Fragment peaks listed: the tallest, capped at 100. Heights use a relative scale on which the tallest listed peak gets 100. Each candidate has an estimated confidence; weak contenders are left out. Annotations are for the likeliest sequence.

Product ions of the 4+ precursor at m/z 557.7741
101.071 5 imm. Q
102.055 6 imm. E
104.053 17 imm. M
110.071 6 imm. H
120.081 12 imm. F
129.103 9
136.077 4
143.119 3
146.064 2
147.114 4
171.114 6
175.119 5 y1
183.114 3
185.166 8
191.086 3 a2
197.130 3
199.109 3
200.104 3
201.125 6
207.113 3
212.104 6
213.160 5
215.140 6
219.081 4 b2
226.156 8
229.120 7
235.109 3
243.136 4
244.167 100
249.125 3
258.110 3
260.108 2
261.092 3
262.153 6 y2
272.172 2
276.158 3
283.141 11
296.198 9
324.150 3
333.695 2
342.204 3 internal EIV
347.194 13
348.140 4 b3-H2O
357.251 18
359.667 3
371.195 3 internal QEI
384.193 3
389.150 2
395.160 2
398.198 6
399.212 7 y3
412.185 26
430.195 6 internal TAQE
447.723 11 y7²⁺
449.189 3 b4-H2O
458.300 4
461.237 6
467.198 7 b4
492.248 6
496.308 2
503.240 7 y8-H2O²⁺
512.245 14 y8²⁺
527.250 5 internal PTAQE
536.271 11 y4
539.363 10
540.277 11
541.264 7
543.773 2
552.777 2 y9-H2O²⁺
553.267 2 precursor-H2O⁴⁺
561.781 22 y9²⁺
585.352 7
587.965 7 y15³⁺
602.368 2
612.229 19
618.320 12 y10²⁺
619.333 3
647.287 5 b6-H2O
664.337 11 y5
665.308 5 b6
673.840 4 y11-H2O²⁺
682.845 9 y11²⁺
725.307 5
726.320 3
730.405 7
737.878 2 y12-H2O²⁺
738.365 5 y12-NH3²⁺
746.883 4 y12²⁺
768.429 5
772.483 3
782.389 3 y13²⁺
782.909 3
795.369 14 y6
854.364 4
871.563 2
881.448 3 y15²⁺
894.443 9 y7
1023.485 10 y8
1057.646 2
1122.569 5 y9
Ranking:
1. MSFTPTAQEIVEVMQHHSR - high, 99%
Mods: none; Molecular formula: C95H150N28O30S2; Cleavages seen: 15 of 18; Source protein: Radical SAM domain protein (DVU_1407, Q72C77); Location: 217-235; Species: Nitratidesulfovibrio vulgaris; Order taken from the database: M1-S2, F3-T4, P5-T6

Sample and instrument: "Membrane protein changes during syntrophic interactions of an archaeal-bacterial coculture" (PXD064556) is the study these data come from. Organisms in this study: Nitratidesulfovibrio vulgaris str. Hildenborough and Methanococcus maripaludis S2. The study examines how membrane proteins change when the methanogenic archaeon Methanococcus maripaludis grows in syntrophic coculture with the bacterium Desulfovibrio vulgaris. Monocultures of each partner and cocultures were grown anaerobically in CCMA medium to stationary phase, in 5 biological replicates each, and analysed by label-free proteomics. Conditions of this sample: material: whole cells; medium: CCMA medium, anaerobic, 37 °C; time: stationary phase. The peptides result from digestion with trypsin. Instrument: Orbitrap Exploris 480, HCD.